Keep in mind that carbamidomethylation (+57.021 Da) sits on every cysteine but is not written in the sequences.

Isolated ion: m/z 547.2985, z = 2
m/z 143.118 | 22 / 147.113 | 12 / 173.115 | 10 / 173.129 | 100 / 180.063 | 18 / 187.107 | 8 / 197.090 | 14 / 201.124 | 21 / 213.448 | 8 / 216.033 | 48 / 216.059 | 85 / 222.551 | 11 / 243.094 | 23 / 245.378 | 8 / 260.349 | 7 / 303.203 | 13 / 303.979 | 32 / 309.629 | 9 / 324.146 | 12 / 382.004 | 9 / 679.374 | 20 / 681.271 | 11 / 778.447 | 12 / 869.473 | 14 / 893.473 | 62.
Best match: SIDVNYVGVK 99%
Formula: C49H80N12O16; Precursor mass error: +0.8 ppm; Bond coverage: 5 of 9; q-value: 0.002; Neutral mass: 1092.582 Da; Residues the ladder does not order: S1-I2, N5-V7, G8-V9
Annotated peaks: 147.113 y1, 173.129 a2, 201.124 b2, 303.203 y3, 679.374 y6, 778.447 y7, 893.473 y8

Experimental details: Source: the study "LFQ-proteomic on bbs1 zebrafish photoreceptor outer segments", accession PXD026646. The sample under study is from Danio rerio. Recorded for this sample: material: photoreceptor outer segments (retina); genotype: bbs1 knockout; time: adult, 5 months; extract: sucrose gradient enriched outer segments. Enzyme: trypsin. MS/MS on Q Exactive HF, fragmentation by HCD.